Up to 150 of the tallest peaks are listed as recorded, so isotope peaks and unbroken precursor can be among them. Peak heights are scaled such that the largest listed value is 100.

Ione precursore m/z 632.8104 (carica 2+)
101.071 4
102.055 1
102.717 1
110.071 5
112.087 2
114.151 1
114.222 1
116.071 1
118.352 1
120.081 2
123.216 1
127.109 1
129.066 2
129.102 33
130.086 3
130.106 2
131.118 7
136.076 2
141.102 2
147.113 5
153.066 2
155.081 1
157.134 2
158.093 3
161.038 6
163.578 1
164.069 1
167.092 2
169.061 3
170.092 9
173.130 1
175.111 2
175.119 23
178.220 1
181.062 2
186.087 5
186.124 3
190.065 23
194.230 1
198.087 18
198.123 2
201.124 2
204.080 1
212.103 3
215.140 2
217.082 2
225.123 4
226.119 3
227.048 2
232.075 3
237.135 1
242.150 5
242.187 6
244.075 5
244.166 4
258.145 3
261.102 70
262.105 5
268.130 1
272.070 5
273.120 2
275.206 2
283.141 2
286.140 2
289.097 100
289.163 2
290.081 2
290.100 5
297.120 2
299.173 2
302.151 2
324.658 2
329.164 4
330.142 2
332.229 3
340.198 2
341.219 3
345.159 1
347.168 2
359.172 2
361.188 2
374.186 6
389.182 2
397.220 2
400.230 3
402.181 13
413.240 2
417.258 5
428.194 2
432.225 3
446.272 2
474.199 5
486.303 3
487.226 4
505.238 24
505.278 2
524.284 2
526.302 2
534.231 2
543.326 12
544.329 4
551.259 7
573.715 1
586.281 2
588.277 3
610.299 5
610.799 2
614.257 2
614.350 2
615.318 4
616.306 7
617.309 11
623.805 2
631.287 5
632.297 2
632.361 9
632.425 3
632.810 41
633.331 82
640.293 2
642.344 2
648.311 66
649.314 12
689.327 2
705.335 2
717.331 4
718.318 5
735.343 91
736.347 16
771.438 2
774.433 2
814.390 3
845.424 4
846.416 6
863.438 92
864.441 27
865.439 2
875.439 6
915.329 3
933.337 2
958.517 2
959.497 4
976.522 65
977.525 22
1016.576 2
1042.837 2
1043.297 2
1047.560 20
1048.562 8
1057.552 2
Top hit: no confident match
Precursor neutral mass: 1263.606 Da

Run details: Sample source (organism): Borreliella burgdorferi.